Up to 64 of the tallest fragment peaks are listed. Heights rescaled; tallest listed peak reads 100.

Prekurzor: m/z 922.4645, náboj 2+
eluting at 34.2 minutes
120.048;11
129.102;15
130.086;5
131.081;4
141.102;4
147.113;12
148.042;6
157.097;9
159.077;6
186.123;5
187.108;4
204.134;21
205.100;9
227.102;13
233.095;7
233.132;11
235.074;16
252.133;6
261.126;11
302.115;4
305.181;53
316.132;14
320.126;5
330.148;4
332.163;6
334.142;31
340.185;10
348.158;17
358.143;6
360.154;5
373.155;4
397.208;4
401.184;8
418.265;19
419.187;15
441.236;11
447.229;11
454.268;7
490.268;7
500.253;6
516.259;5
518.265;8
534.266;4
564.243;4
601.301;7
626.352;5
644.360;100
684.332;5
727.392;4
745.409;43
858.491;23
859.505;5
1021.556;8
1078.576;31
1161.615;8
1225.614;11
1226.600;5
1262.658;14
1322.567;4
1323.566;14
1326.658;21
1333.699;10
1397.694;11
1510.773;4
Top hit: VSM[Oxidation]LATM[Oxidation]GYITPEITGK
Chance of being right: 60%
Also possible: VSM[Oxidation]LATM[Oxidation]GYITPELTGK (40%)
Mass alone cannot separate the I and L versions.
Matched peaks (best match):
129.102: y1-H2O
130.086: y1-NH3
131.081: int TG-CO
147.113: y1
159.077: int TG
186.123: y2-H2O
187.108: b2
204.134: y2
227.102: int PE
233.132: int M[Oxidation]L-CO
235.074: int SM[Oxidation]
261.126: int M[Oxidation]L
302.115: int ATM[Oxidation]-H2O
305.181: y3
316.132: b3-H2O
320.126: int ATM[Oxidation]
330.148: int SM[Oxidation]L-H2O
332.163: int M[Oxidation]LA
334.142: b3
340.185: int PEI
348.158: int SM[Oxidation]L
418.265: y4
441.236: int ITPE
447.229: b4
454.268: b5-CH4SO
490.268: a5
500.253: b5-H2O
518.265: b5
601.301: b6-H2O
626.352: y6-H2O
644.360: y6
727.392: y7-H2O
745.409: y7
858.491: y8
1021.556: y9
1078.576: y10
1161.615: y11-CH4SO
1225.614: y11
1262.658: y12-CH4SO
1326.658: y12
1333.699: y13-CH4SO
1397.694: y13
1510.773: y14

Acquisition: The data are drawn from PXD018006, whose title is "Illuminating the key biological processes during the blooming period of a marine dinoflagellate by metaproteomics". The biological material was derived from Prorocentrum donghaiense. Trypsin digestion, Strata-X C18 desalting, high-pH reversed-phase fractionation into 10 fractions, each analysed twice by nano-LC-MS/MS on a Q Exactive HF, data-dependent top-30 acquisition, label-free. Experimental condition: material: cells (field phytoplankton); setting: coastal sea, dinoflagellate bloom area; extract: tryptic peptides, high-pH reversed-phase fraction. Proteolytic enzyme: trypsin. Mass spectrometer Q Exactive HF, fragmentation HCD.